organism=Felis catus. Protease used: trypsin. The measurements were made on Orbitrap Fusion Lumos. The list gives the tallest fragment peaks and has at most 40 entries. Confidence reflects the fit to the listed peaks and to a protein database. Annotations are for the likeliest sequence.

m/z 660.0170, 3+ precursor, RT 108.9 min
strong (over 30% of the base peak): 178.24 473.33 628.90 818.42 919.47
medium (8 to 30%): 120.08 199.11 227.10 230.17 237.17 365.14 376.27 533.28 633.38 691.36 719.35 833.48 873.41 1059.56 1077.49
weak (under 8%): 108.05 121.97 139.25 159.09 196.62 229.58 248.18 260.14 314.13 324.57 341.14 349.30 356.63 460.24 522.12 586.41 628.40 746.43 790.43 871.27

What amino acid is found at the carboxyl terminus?
K = lysine.

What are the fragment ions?
473.33: y2
919.47: b6
818.42: b5
376.27: y1
719.35: b4
230.17: tag ion
227.10: internal-PE
533.28: b3
237.17: y2++
199.11: internal-TP
833.48: y5
691.36: a4
1059.56: y7
790.43: a5
586.41: y3
746.43: y4
314.13: internal-PES
159.09: imm(W)

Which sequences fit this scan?
[+229.1629]-ESSWVTPESC[+57.0215]LPK[+229.1629] (0.99)

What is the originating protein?
IQ motif containing GTPase activating protein 2 (IQGAP2, A0ABI7Z515), residues 667 to 679.